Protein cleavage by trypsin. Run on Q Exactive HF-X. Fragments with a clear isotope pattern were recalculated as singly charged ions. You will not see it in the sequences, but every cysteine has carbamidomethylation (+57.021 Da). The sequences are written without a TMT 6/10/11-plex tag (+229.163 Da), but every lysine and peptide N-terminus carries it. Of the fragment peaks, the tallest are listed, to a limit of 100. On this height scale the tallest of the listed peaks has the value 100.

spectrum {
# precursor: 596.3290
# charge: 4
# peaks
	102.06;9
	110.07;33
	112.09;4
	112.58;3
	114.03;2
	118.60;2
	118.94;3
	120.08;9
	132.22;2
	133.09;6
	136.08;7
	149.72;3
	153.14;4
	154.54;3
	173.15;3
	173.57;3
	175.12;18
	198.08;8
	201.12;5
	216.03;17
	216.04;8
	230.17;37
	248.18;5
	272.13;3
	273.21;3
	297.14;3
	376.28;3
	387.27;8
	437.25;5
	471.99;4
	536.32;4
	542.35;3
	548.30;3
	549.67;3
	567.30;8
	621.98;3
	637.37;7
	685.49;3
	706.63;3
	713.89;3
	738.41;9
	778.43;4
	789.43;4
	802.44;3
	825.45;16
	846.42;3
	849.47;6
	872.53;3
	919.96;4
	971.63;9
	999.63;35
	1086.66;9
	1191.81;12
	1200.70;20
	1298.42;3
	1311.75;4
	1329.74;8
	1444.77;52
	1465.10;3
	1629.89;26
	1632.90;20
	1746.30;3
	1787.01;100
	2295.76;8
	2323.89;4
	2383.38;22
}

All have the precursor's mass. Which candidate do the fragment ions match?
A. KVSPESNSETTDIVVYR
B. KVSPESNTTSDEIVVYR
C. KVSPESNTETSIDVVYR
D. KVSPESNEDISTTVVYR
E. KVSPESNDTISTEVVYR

D
In terms of matched b and y ions, the counts are 8 for A, 8 for B, 7 for C, 12 for D and 7 for E.

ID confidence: 99%
Ions assigned:
mz,ion
102.06,immonium E
112.09,immonium R-NH3
136.08,immonium Y
175.12,y1+
230.17,whole tag
387.27,b3++
437.25,y3+
536.32,y4+
637.37,y5+
713.89,b9-H2O++
738.41,y6+
825.45,y7+
971.63,a5+
999.63,b5+
1086.66,b6+
1200.70,b7+
1329.74,b8+
1444.77,b9+